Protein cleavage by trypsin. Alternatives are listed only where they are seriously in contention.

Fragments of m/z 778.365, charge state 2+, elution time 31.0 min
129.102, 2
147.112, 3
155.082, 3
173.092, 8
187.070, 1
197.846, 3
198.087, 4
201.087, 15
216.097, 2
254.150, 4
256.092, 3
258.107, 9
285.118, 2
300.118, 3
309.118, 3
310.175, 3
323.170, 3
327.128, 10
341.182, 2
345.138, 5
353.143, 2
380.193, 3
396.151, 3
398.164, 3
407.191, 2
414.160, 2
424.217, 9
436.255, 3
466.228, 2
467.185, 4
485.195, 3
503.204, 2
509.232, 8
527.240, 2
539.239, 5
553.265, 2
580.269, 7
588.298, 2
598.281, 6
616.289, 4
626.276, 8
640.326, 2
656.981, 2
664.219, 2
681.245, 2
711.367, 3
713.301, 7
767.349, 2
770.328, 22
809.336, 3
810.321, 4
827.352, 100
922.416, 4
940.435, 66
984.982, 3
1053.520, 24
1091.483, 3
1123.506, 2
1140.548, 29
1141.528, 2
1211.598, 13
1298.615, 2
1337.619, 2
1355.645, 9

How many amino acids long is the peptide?
It has 16 residues.

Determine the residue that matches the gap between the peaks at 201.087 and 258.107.
The observed gap, 57.020, agrees with the residue mass of glycine (G), 57.021.

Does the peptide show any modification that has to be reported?
The answer is no.

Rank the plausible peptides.
AEGSASLLGGSSDNYK
Confidence: 99%

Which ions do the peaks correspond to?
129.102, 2 [y1-H2O]
147.112, 3 [y1]
155.082, 3 [?]
173.092, 8 [a2]
187.070, 1 [internal-EG]
197.846, 3 [?]
198.087, 4 [internal-GSA-H2O]
201.087, 15 [b2]
216.097, 2 [internal-GSA]
254.150, 4 [?]
256.092, 3 [?]
258.107, 9 [b3]
285.118, 2 [?]
300.118, 3 [?]
309.118, 3 [?]
310.175, 3 [y2]
323.170, 3 [?]
327.128, 10 [b4-H2O]
341.182, 2 [?]
345.138, 5 [b4]
353.143, 2 [?]
380.193, 3 [?]
396.151, 3 [?]
398.164, 3 [b5-H2O]
407.191, 2 [y3-NH3]
414.160, 2 [?]
424.217, 9 [y3]
436.255, 3 [?]
466.228, 2 [?]
467.185, 4 [?]
485.195, 3 [b6-H2O]
503.204, 2 [b6]
509.232, 8 [?]
527.240, 2 [?]
539.239, 5 [y4]
553.265, 2 [?]
580.269, 7 [?]
588.298, 2 [a7]
598.281, 6 [b7-H2O]
616.289, 4 [b7]
626.276, 8 [y5]
640.326, 2 [?]
656.981, 2 [?]
664.219, 2 [?]
681.245, 2 [?]
711.367, 3 [b8-H2O]
713.301, 7 [y6]
767.349, 2 [?]
770.328, 22 [y7]
809.336, 3 [y8-H2O]
810.321, 4 [y8-NH3]
827.352, 100 [y8]
922.416, 4 [y9-H2O]
940.435, 66 [y9]
984.982, 3 [?]
1053.520, 24 [y10]
1091.483, 3 [?]
1123.506, 2 [?]
1140.548, 29 [y11]
1141.528, 2 [?]
1211.598, 13 [y12]
1298.615, 2 [y13]
1337.619, 2 [y14-H2O]
1355.645, 9 [y14]